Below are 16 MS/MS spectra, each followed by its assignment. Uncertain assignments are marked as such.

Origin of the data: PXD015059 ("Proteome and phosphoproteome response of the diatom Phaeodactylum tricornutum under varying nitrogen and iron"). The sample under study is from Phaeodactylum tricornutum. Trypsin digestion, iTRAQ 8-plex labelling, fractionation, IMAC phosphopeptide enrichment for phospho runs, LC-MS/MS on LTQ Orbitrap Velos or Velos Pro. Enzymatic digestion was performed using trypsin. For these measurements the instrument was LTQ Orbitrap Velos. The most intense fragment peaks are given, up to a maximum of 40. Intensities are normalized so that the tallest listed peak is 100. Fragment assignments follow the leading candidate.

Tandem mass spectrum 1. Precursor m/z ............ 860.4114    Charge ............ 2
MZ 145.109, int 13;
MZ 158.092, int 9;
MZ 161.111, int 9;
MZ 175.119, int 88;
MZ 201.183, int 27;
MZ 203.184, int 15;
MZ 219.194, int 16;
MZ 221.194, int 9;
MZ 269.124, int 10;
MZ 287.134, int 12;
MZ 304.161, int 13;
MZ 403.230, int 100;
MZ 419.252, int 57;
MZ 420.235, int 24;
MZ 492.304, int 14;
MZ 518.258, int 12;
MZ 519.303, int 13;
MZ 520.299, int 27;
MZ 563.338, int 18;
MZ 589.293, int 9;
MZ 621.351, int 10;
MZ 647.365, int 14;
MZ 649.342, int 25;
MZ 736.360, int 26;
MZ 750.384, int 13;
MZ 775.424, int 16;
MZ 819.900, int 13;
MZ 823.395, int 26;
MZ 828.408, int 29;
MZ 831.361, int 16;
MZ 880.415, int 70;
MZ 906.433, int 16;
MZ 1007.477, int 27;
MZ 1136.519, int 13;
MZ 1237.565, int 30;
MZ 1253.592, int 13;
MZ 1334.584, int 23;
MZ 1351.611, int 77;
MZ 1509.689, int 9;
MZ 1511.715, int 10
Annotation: 175.119 y1+ +R, 304.161 y2+ +E, 403.230 y3+ +V, 518.258 y4+ +D, 589.293 y5+ +A, 736.360 y6+ +F, 823.395 y7+ +S, 419.252 b1+ +[iTRAQ8plex]-N, 520.299 b2+ +T, 649.342 b3+ +E, 750.384 b4+ +T, 158.092 y1-NH3+, 287.134 y2-NH3+, 906.433 y8-CH4SO+, 1007.477 y9-CH4SO+, 1136.519 y10-CH4SO+, 1237.565 y11-CH4SO+, 880.415 b5-NH3+, 1253.592 b9-CH4SO+, 492.304 a2+, 621.351 a3+, 828.408 p-CH4SO++
First choice: [iTRAQ8plex]-NTETM[Oxidation]SFADVER
ID confidence: 0.99
Could also be: nothing close

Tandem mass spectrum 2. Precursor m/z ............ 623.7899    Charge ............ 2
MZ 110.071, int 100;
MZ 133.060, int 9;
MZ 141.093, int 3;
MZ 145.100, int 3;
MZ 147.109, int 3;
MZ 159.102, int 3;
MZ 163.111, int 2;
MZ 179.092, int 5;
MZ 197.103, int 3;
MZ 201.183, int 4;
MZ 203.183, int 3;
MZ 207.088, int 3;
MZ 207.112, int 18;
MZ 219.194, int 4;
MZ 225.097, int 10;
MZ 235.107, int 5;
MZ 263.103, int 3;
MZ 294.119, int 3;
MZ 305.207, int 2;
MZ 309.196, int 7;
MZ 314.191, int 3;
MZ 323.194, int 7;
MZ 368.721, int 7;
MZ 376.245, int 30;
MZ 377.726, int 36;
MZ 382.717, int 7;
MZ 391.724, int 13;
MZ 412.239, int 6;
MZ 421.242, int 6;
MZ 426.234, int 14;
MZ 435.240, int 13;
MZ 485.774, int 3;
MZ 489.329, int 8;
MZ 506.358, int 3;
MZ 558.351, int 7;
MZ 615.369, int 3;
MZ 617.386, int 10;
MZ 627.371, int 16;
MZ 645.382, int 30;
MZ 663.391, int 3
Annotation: 133.060 y1+ +N, 376.245 b1+ +[iTRAQ8plex]-A, 489.329 b2+ +L, 263.103 y2-NH3+, 558.351 b3-H3PO4+, 645.382 b4-H3PO4+, 391.724 b5-H3PO4++, 435.240 b6-H3PO4++, 197.103 int. SH-CO, 207.088 int. SH-H2O, 207.112 int. SF-CO, 225.097 int. SH, 235.107 int. SF, 110.071 immonium H
First choice: [iTRAQ8plex]-ALS[Phospho]SHSFN
ID confidence: 0.55
Could also be: [iTRAQ8plex]-ALSSHS[Phospho]FN (confidence 0.25); [iTRAQ8plex]-ALSS[Phospho]HSFN (confidence 0.15)
Positional isomers that this scan does not fully resolve.

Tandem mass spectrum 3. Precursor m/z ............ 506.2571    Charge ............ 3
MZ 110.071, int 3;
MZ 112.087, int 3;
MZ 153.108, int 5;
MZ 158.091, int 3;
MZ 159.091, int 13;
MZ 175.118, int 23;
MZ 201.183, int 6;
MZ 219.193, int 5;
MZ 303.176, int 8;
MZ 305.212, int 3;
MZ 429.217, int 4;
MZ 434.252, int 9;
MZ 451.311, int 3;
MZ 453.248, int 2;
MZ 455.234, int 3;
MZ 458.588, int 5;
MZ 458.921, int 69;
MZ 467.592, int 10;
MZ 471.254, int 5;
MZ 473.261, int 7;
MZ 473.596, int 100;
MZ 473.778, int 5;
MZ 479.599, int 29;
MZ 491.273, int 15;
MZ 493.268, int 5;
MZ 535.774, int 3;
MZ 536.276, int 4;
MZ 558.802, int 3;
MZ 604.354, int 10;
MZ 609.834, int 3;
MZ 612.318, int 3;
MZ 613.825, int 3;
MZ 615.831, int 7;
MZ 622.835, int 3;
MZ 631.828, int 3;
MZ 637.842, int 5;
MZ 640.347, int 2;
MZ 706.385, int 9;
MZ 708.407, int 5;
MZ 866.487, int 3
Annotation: 175.118 y1+ +R, 303.176 y2+ +Q, 434.252 b1+ +[iTRAQ8plex]-E, 491.273 b2+ +G, 604.354 b3+ +L, 158.091 y1-NH3+, 493.268 y8-H3PO4++, 473.261 b2-H2O+, 558.802 b7-H3PO4++, 622.835 b8-H3PO4++, 473.596 p-H3PO4+++, 112.087 immonium R-NH3, 159.091 immonium W, 305.212 tag ion
First choice: [iTRAQ8plex]-EGLWRTS[Phospho]QR
ID confidence: 0.75
Could also be: [iTRAQ8plex]-EGLWRT[Phospho]SQR (confidence 0.20)
Positional isomers that this scan does not fully resolve.

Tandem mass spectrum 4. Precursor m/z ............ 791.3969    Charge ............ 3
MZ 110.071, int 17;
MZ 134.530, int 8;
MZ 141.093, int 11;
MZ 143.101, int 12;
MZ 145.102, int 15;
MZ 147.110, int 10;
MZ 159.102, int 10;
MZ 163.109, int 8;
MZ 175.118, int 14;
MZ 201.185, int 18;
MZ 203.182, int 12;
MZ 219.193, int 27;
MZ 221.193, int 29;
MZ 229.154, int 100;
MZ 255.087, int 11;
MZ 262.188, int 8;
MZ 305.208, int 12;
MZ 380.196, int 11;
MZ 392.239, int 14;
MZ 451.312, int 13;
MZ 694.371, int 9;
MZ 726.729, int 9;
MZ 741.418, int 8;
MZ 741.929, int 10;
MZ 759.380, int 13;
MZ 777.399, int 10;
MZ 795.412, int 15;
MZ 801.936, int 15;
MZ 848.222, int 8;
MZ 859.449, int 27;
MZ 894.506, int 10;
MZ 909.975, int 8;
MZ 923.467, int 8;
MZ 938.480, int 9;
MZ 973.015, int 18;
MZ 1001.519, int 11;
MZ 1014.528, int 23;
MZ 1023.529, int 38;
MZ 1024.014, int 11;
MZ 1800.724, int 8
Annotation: 229.154 y2+ +PI, 392.239 b1+ +[iTRAQ8plex]-S, 694.371 b5+, 795.412 b6+ +T, 1023.529 b8+ +VE, 801.936 b10++ +FK[iTRAQ8plex], 859.449 b11++ +D, 909.975 b12++ +T, 938.480 b13++ +G, 777.399 b6-H2O+, 973.015 b14-H2O++, 305.208 tag ion
First choice: [iTRAQ8plex]-SASGSTVEFK[iTRAQ8plex]DTGST[Phospho]PI
ID confidence: 0.55
Could also be: [iTRAQ8plex]-SASGSTVEFK[iTRAQ8plex]DTGS[Phospho]TPI (confidence 0.40)
Positional isomers that this scan does not fully resolve.

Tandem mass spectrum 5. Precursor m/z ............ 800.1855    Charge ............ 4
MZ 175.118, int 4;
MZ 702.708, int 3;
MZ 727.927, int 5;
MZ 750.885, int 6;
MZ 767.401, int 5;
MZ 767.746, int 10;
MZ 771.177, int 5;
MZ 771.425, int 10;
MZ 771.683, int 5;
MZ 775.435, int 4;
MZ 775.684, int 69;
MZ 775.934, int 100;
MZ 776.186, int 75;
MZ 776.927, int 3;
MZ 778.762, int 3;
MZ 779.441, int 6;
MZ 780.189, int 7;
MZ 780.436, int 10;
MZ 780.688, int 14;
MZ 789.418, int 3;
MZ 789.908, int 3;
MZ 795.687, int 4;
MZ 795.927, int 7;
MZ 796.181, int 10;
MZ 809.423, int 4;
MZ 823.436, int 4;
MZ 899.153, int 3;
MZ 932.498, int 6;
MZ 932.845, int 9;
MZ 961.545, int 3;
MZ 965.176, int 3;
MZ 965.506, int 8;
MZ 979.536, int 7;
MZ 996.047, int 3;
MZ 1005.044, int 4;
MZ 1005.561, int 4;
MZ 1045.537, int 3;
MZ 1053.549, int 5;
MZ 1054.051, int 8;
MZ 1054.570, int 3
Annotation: 175.118 y1+ +R, 776.927 y13++, 1005.044 y17++, 1053.549 y18++ +P, 702.708 y18+++, 809.423 b5+, 979.536 b7+ +LG, 823.436 b13++, 778.762 b19+++, 932.845 b23+++, 727.927 y13-H3PO4++, 775.684 p-H3PO4++++, 795.687 p-H2O++++, 795.927 p-NH3++++, 775.934 p-H3PO4++++ 13C, 776.186 p-H3PO4++++ 13C2, 796.181 p-NH3++++ 13C, 1054.051 y18++ 13C
First choice: [iTRAQ8plex]-TTTSNLGLPNEGRPPLPQRPS[Phospho]VVLNR
ID confidence: 0.90
Could also be: nothing close

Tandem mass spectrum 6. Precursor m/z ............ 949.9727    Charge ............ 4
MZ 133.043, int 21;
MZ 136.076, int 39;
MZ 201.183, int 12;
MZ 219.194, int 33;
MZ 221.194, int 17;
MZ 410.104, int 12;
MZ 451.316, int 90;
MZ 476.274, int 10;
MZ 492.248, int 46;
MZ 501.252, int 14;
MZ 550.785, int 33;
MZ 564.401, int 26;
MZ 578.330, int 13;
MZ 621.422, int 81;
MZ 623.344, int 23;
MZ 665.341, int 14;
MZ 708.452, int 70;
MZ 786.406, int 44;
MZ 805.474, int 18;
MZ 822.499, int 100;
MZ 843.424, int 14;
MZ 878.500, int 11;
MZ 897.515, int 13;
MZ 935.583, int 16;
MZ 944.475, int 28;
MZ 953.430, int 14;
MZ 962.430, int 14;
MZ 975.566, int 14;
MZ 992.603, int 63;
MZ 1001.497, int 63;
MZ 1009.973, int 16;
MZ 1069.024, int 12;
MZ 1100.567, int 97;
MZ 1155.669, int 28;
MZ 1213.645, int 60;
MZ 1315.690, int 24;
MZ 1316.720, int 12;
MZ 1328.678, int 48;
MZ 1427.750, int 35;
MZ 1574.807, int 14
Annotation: 451.316 y1+ +K[iTRAQ8plex], 564.401 y2+ +L, 621.422 y3+ +G, 708.452 y4+ +S, 822.499 y5+ +N, 935.583 y6+ +L, 992.603 y7+ +G, 1155.669 y8+ +Y, 578.330 y8++, 1315.690 y9+ +C[Carbamidomethyl], 476.274 b2+ +[iTRAQ8plex]-GN, 623.344 b3+ +F, 786.406 b4+ +Y, 843.424 b5+ +G, 944.475 b6+ +T, 1001.497 b7+ +G, 1100.567 b8+ +V, 1213.645 b9+ +L, 1328.678 b10+ +D, 1427.750 b11+ +V, 805.474 y5-NH3+, 975.566 y7-NH3+, 410.104 int. M[Oxidation]DM[Oxidation], 133.043 immonium C(cam), 136.076 immonium Y
First choice: [iTRAQ8plex]-GNFYGTGVLDVM[Oxidation]DM[Oxidation]SLVSTSAC[Carbamidomethyl]YGLNSGLK[iTRAQ8plex]
ID confidence: 0.99
Could also be: nothing close

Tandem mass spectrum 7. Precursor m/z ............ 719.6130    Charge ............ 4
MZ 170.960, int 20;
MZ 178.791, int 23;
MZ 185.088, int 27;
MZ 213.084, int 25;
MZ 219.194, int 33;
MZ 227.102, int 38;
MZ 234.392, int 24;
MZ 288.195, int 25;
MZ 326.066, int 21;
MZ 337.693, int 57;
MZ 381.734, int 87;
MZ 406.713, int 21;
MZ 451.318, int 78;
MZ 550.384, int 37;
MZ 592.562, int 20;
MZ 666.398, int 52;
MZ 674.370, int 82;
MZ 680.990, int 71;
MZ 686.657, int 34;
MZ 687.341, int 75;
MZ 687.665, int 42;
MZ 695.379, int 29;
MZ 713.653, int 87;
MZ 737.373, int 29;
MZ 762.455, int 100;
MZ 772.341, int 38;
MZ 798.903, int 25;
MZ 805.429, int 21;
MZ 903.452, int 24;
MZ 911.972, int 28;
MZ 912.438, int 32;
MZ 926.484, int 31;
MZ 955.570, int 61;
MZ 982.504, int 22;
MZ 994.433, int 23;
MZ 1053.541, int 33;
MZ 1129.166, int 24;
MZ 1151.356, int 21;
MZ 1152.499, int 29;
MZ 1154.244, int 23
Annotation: 451.318 y1+ +K[iTRAQ8plex], 550.384 y2+ +V, 762.455 y4+ +PD, 381.734 y4++, 798.903 y14++, 911.972 y16++ +PE, 772.341 b4+, 982.504 b6+ +PI, 1053.541 b7+ +A, 903.452 y16-NH3++, 674.370 b4-H3PO4+, 955.570 b7-H3PO4+
First choice: [iTRAQ8plex]-TQS[Phospho]APIAPEPSFSGGGSASPDVK[iTRAQ8plex]
ID confidence: 0.70
Could also be: [iTRAQ8plex]-T[Phospho]QSAPIAPEPSFSGGGSASPDVK[iTRAQ8plex] (confidence 0.20)
Positional isomers that this scan does not fully resolve.

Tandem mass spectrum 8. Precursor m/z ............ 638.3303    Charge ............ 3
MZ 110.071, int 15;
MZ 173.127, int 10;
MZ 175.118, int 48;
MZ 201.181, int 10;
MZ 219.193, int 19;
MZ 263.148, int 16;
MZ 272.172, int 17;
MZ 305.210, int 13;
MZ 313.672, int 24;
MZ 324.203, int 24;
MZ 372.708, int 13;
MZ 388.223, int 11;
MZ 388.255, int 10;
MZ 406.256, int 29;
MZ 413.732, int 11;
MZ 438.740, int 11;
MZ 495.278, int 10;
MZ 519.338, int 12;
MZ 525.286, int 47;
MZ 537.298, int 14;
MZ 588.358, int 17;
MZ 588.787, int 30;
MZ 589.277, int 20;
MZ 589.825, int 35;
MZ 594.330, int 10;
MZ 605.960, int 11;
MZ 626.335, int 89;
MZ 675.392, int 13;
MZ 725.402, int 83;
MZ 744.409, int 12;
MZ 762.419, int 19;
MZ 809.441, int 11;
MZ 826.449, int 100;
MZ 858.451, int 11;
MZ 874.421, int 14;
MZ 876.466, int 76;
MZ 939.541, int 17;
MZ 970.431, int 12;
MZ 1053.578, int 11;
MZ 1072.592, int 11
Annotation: 175.118 y1+ +R, 388.223 y3+ +NV, 525.286 y4+ +H, 263.148 y4++, 626.335 y5+ +T, 313.672 y5++, 725.402 y6+ +V, 826.449 y7+ +T, 413.732 y7++, 939.541 y8+ +L, 1053.578 y9+ +N, 406.256 b1+ +[iTRAQ8plex]-T, 519.338 b2+ +I, 809.441 y7-NH3+, 588.358 b3-H3PO4+, 675.392 b4-H3PO4+, 762.419 b5-H3PO4+, 876.466 b6-H3PO4+, 110.071 immonium H, 305.210 tag ion
First choice: [iTRAQ8plex]-TIS[Phospho]SSNLTVTHNVR
ID confidence: 0.70
Could also be: [iTRAQ8plex]-TISSS[Phospho]NLTVTHNVR (confidence 0.15); [iTRAQ8plex]-TISS[Phospho]SNLTVTHNVR (confidence 0.15)
Positional isomers that this scan does not fully resolve.

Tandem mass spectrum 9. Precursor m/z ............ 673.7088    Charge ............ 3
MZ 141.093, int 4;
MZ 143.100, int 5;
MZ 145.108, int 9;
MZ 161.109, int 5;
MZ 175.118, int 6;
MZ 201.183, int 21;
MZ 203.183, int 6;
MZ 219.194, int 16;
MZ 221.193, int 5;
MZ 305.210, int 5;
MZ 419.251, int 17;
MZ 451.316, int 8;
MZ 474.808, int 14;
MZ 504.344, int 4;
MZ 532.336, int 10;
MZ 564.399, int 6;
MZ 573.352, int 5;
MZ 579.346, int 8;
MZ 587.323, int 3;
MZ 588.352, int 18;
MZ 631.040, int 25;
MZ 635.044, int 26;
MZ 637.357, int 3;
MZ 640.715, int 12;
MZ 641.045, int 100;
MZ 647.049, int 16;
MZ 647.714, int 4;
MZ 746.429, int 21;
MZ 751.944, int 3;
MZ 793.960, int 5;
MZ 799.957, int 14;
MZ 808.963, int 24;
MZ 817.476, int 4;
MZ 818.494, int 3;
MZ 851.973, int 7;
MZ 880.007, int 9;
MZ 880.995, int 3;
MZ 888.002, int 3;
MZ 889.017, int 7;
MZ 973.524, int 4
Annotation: 451.316 y1+ +K[iTRAQ8plex], 564.399 y2+ +I, 474.808 y5++ +LRD, 419.251 b1+ +[iTRAQ8plex]-N, 532.336 b2+ +I, 746.429 b4+ +VD, 817.476 b5+ +A, 818.494 y4-NH3+, 588.352 y8-H3PO4++, 751.944 y11-H3PO4++, 973.524 b7-H3PO4+, 504.344 a2+, 641.045 p-H3PO4+++, 305.210 tag ion
First choice: [iTRAQ8plex]-NIVDAS[Phospho]SLRDIK[iTRAQ8plex]
ID confidence: 0.55
Could also be: [iTRAQ8plex]-NIVDASS[Phospho]LRDIK[iTRAQ8plex] (confidence 0.40)
Positional isomers that this scan does not fully resolve.

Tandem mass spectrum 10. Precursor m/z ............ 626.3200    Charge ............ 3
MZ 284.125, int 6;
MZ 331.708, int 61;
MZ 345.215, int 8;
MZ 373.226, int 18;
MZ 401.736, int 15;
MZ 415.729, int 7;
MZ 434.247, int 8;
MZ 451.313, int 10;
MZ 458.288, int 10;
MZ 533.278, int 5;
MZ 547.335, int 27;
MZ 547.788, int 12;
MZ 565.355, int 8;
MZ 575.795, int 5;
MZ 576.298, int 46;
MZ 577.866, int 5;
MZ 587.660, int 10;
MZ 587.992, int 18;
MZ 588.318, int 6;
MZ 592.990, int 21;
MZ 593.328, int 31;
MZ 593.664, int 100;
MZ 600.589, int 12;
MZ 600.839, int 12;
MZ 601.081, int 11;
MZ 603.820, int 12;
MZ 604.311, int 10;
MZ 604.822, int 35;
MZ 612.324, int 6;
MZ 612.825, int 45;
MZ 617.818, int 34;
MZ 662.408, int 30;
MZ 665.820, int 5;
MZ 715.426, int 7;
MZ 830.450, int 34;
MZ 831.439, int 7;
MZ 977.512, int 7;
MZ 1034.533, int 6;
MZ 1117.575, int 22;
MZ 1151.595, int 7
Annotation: 451.313 y1+ +K[iTRAQ8plex], 565.355 y2+ +N, 662.408 y3+ +P, 331.708 y3++, 665.820 y9++, 434.247 b1+ +[iTRAQ8plex]-E, 547.335 b2+ +L, 715.426 b4+ +PA, 830.450 b5+ +D, 977.512 b6+ +F, 1034.533 b7+ +G, 373.226 y4-H3PO4++, 401.736 y5-H3PO4++, 1117.575 b8-H3PO4+, 593.664 p-H3PO4+++
First choice: [iTRAQ8plex]-ELPADFGT[Phospho]PNK[iTRAQ8plex]
ID confidence: 0.90
Could also be: nothing close

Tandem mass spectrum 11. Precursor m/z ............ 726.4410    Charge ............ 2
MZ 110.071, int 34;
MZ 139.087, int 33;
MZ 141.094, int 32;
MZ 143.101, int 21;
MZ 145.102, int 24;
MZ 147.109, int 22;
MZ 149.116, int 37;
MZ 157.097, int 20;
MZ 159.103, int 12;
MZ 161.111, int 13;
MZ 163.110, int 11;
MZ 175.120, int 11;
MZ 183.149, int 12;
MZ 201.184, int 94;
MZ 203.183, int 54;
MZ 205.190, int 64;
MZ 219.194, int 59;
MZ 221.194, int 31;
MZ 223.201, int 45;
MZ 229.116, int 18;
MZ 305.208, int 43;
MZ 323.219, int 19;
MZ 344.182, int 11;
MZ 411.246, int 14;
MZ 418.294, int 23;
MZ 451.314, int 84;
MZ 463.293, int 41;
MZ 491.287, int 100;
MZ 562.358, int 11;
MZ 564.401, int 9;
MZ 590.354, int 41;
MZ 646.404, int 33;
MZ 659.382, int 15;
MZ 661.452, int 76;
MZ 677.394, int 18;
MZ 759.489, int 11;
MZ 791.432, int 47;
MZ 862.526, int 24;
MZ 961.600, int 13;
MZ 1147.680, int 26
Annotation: 451.314 y1+ +K[iTRAQ8plex], 564.401 y2+ +L, 661.452 y3+ +P, 862.526 y5+ +SN, 961.600 y6+ +V, 491.287 b1+ +[iTRAQ8plex]-W, 590.354 b2+ +V, 677.394 b3+ +S, 791.432 b4+ +N, 659.382 b3-H2O+, 463.293 a1+, 562.358 a2+
First choice: [iTRAQ8plex]-WVSNPLK[iTRAQ8plex]
ID confidence: 0.99
Could also be: nothing close

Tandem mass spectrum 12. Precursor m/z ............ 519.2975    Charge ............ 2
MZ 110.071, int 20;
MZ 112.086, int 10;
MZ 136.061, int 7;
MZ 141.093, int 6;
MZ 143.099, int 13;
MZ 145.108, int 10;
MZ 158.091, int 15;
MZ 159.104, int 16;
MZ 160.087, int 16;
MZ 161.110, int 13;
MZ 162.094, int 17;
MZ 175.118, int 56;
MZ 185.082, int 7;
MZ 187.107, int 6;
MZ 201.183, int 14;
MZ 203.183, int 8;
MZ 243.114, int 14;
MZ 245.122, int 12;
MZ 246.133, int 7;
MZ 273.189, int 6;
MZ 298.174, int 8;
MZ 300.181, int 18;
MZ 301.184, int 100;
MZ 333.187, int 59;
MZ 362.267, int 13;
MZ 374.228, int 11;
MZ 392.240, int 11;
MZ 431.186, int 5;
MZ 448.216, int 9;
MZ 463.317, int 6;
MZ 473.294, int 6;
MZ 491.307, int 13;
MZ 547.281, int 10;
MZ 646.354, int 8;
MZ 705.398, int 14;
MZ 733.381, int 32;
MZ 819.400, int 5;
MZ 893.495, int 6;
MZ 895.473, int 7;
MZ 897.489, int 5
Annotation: 175.118 y1+ +R, 333.187 y3+ +AS, 448.216 y4+ +D, 547.281 y5+ +V, 646.354 y6+ +V, 392.240 b1+ +[iTRAQ8plex]-S, 491.307 b2+ +V, 705.398 b4+ +VD, 158.091 y1-NH3+, 245.122 y2-NH3+, 431.186 y4-NH3+, 473.294 b2-H2O+, 463.317 a2+, 112.086 immonium R-NH3
First choice: [iTRAQ8plex]-SVVDASR
ID confidence: 0.99
Could also be: nothing close

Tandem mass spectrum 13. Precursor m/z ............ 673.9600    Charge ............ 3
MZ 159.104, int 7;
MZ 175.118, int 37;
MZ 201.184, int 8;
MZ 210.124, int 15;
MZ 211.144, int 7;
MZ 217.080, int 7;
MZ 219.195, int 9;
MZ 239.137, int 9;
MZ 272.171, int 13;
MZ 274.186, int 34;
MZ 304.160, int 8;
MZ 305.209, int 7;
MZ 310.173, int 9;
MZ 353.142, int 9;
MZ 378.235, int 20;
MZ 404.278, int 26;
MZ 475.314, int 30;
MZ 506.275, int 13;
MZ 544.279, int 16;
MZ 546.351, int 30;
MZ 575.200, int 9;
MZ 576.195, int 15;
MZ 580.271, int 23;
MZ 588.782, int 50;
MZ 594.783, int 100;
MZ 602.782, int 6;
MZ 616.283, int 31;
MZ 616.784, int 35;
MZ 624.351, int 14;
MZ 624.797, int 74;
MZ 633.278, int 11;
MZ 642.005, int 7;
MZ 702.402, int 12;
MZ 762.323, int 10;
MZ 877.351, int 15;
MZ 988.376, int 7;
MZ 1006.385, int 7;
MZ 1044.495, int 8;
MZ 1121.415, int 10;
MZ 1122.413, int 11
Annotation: 175.118 y1+ +R, 274.186 y2+ +V, 633.278 y5+ +EDD, 762.323 y6+ +E, 877.351 y7+ +D, 1006.385 y8+ +E, 1121.415 y9+ +D, 404.278 b1+ +[iTRAQ8plex]-V, 475.314 b2+ +A, 546.351 b3+ +A, 988.376 y8-H2O+, 702.402 b5-H3PO4+, 305.209 tag ion, 1122.413 y9+ 13C
First choice: [iTRAQ8plex]-VAAS[Phospho]SVDEDEEDDVR
ID confidence: 0.60
Could also be: [iTRAQ8plex]-VAASS[Phospho]VDEDEEDDVR (confidence 0.40)
Positional isomers that this scan does not fully resolve.

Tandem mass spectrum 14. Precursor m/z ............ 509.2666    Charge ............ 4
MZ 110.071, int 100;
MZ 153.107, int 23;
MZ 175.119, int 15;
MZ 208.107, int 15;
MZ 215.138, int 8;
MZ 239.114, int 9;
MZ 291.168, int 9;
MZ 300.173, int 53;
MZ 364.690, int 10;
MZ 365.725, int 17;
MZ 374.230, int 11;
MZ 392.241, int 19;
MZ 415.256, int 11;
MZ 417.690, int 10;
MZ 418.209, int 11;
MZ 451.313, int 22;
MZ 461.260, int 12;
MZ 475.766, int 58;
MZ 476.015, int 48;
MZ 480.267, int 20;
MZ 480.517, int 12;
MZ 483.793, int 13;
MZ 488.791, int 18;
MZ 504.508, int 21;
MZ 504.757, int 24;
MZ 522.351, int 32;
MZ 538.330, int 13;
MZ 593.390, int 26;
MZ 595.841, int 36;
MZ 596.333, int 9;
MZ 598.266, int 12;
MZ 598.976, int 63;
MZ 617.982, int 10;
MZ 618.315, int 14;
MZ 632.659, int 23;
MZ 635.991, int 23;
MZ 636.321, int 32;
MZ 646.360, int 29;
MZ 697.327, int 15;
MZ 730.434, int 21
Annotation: 451.313 y1+ +K[iTRAQ8plex], 522.351 y2+ +A, 593.390 y3+ +A, 730.434 y4+ +H, 365.725 y4++, 415.256 y5++ +V, 488.791 y6++ +F, 538.330 y7++ +V, 595.841 y8++ +D, 646.360 y9++ +T, 392.241 b1+ +[iTRAQ8plex]-S, 461.260 b2-H2O+, 504.757 p-H2O++++, 110.071 immonium H
First choice: [iTRAQ8plex]-SSS[Phospho]PTDVFVHAAK[iTRAQ8plex]
ID confidence: 0.75
Could also be: [iTRAQ8plex]-SS[Phospho]SPTDVFVHAAK[iTRAQ8plex] (confidence 0.25)
Positional isomers that this scan does not fully resolve.

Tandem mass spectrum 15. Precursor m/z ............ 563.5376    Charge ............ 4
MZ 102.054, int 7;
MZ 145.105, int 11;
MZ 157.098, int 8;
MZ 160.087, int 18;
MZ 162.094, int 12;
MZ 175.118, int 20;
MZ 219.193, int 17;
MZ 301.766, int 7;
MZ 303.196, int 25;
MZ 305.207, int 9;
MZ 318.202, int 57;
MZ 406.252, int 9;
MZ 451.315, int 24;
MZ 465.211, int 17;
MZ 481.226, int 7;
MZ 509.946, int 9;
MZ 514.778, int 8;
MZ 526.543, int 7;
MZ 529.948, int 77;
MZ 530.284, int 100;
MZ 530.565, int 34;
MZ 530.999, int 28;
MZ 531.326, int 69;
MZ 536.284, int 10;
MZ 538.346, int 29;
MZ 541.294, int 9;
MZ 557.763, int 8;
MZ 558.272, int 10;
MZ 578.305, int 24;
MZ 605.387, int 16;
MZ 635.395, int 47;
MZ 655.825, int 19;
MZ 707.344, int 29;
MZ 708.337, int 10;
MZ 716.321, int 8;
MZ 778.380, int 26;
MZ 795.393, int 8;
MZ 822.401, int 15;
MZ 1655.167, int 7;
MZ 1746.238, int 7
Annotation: 451.315 y1+ +K[iTRAQ8plex], 538.346 y2+ +S, 635.395 y3+ +P, 318.202 y3++, 406.252 b1+ +[iTRAQ8plex]-T, 578.305 b3+ +GD, 707.344 b4+ +E, 778.380 b5+ +A, 102.054 immonium E, 305.207 tag ion
First choice: [iTRAQ8plex]-TGDEASS[Phospho]PTLTATPSK[iTRAQ8plex]
ID confidence: 0.60
Could also be: [iTRAQ8plex]-TGDEAS[Phospho]SPTLTATPSK[iTRAQ8plex] (confidence 0.10); [iTRAQ8plex]-TGDEASSPTLTAT[Phospho]PSK[iTRAQ8plex] (confidence 0.05)
Positional isomers that this scan does not fully resolve.

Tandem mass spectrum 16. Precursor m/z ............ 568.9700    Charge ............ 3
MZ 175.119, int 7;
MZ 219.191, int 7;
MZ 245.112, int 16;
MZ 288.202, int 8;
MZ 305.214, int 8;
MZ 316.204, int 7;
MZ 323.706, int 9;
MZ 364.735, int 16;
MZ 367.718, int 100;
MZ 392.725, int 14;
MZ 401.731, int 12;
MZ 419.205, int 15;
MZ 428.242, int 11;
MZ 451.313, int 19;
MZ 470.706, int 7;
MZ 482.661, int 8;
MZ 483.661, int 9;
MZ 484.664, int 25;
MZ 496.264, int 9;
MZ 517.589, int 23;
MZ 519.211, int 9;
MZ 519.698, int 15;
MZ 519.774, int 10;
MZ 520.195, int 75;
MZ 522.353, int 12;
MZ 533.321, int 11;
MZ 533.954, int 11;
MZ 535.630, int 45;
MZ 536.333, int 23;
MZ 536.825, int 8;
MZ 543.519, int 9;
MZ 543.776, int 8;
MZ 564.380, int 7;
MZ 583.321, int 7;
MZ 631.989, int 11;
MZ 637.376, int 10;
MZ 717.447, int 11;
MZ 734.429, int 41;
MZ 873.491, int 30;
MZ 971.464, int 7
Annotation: 451.313 y1+ +K[iTRAQ8plex], 522.353 y2+ +A, 637.376 y3+ +D, 734.429 y4+ +P, 367.718 y4++, 533.321 b2+ +[iTRAQ8plex]-DL, 971.464 b6+, 873.491 b6-H3PO4+
First choice: [iTRAQ8plex]-DLIS[Phospho]SAPDAK[iTRAQ8plex]
ID confidence: 0.75
Could also be: [iTRAQ8plex]-DLISS[Phospho]APDAK[iTRAQ8plex] (confidence 0.25)
Positional isomers that this scan does not fully resolve.